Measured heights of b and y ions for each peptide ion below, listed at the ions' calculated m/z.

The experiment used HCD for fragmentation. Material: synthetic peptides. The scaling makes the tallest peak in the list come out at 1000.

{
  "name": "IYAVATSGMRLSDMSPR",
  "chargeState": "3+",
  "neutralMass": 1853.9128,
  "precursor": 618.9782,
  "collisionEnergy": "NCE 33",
  "mass_to_charge": [175.12,272.17,277.15,348.19,359.20,447.26,481.25,490.24,546.77,575.28,605.27,618.79,669.32,683.35,704.84,754.37,763.40,789.89,871.42,894.44,961.49],
  "y": [62,25,292,177,7,14,9,298,7,27,12,79,157,7,414,289,5,1000,280,7,7],
  "ann": ["y1","y2","b2","b3","y3","b4","y8^2","y4","y9^2","y10^2","y5","y11^2","y12^2","b13^2","y13^2","y14^2","b8","y15^2","y16^2","b9","y8"]
}

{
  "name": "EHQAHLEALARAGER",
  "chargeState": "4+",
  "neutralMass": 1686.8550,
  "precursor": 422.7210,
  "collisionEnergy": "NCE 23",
  "mass_to_charge": [175.12,267.11,302.14,330.18,358.68,361.18,362.54,386.72,395.17,408.23,419.55,422.24,431.91,443.23,458.72,474.59,486.76,505.26,515.26,520.28,543.31,603.26,611.84,647.35],
  "y": [74,152,95,29,39,27,106,60,36,180,26,1000,283,13,19,457,780,48,13,118,603,92,88,17],
  "ann": ["y1","b2","b5^2","y6^2","b6^2","y3","y10^3","y7^2","b3","y11^3","b11^3","y8^2","y12^3","b12^3","b8^2","y13^3","y9^2","b14^3","b9^2","y14^3","y10^2","b5","y11^2","y12^2"]
}

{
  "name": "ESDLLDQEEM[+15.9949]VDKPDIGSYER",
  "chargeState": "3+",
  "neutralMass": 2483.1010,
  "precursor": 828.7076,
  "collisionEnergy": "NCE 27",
  "mass_to_charge": [175.12,217.08,332.11,445.19,468.72,532.77,558.28,590.29,611.28,639.82,713.34,724.36,777.86,801.36,842.38,906.41,936.44,963.92,1020.46,1064.54,1077.01,1134.52,1179.56],
  "y": [52,35,251,128,57,41,67,20,104,31,52,119,141,21,210,223,236,1000,430,65,92,88,48],
  "ann": ["y1","b2","b3","b4","y8^2","y9^2","b5","y10^2","y5","y11^2","y12^2","y6","y13^2","b7","y14^2","y15^2","y8","y16^2","y17^2","y9","y18^2","y19^2","y10"]
}

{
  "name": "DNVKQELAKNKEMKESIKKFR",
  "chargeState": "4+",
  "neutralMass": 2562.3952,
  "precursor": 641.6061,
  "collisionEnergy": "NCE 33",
  "mass_to_charge": [175.12,229.12,230.08,289.69,322.19,329.15,346.23,389.75,450.28,454.27,457.24,513.29,518.32,552.96,555.99,570.80,578.38,579.67,583.84,585.30,617.36,624.99,634.85,648.36,660.38,662.68,699.37,703.06,712.41,714.34,745.76,769.43,778.49,778.78,827.43,833.48,869.00,898.46,907.54,990.06,1035.63],
  "y": [611,43,1000,78,134,119,57,231,452,126,161,145,78,58,130,65,476,157,302,91,137,78,76,323,120,72,116,171,416,215,823,678,334,232,91,282,250,104,289,109,94],
  "ann": ["y1","b4^2","b2","y4^2","y2","b3","y5^2","y6^2","y3","y7^2","b4","y12^3","y8^2","b14^3","y13^3","b10^2","y4","y14^3","y9^2","b5","y15^3","b16^3","b11^2","y10^2","y16^3","b17^3","b12^2","y17^3","y11^2","b6","y18^3","y12^2","y6","y19^3","b7","y13^2","y14^2","b8","y7","y16^2","y8"]
}

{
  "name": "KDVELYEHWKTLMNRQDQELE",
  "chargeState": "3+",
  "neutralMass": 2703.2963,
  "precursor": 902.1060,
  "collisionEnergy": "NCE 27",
  "mass_to_charge": [148.06,244.13,261.14,343.20,390.19,472.24,507.75,518.25,585.32,600.79,633.27,664.84,688.83,715.36,748.39,752.87,771.90,837.42,845.91,877.43,894.44,914.44,917.43,972.49,978.97,1014.49,1031.48,1036.52,1060.50,1094.04,1117.04,1158.07,1162.52,1181.56,1200.57,1222.59,1231.09,1275.60,1279.13,1288.61,1376.65],
  "y": [717,575,876,405,97,291,421,206,313,296,41,901,38,394,193,214,398,418,321,362,98,455,152,273,252,652,333,166,408,634,439,450,344,437,249,1000,572,210,161,850,348],
  "ann": ["y1","b2","y2","b3","y3","b4","b8^2","y4","b5","b9^2","y5","b10^2","y11^2","b11^2","b6","y12^2","b12^2","b13^2","y13^2","b7","b14^2","y14^2","y7","b15^2","y15^2","b8","y8","b16^2","y16^2","b17^2","y17^2","b18^2","y9","y18^2","b9","b19^2","y19^2","y10","b20^2","y20^2","y11"]
}

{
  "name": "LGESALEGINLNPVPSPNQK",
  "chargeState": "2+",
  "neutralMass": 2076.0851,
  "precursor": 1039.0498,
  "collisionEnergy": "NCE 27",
  "mass_to_charge": [147.11,171.11,275.17,300.16,387.19,389.21,458.22,486.27,571.31,573.30,670.35,700.35,757.37,769.42,810.44,845.96,866.47,870.46,889.48,980.52,984.50,1093.60,1097.58,1207.64,1211.63,1308.68,1320.73,1377.75,1407.75,1506.79,1591.83,1619.88],
  "y": [14,12,19,33,21,10,110,219,97,54,1000,91,98,37,16,8,388,110,9,231,66,82,115,247,102,13,56,264,137,157,18,60],
  "ann": ["y1","b2","y2","b3","b4","y3","b5","y4","b6","y5","y6","b7","b8","y7","y15^2","y16^2","y8","b9","y17^2","y9","b10","y10","b11","y11","b12","b13","y12","y13","b14","y14","b16","y15"]
}

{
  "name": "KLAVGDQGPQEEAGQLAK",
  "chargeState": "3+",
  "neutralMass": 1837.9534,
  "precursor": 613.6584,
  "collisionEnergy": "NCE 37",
  "mass_to_charge": [147.11,218.15,242.19,313.22,331.23,412.29,516.31,535.78,584.34,587.35,712.40,714.34,716.39,769.42,845.44],
  "y": [1000,717,266,226,354,681,649,383,497,925,314,274,682,867,793],
  "ann": ["y1","y2","b2","b3","y3","b4","y5","y10^2","b6","y6","b7","y14^2","y7","b8","y8"]
}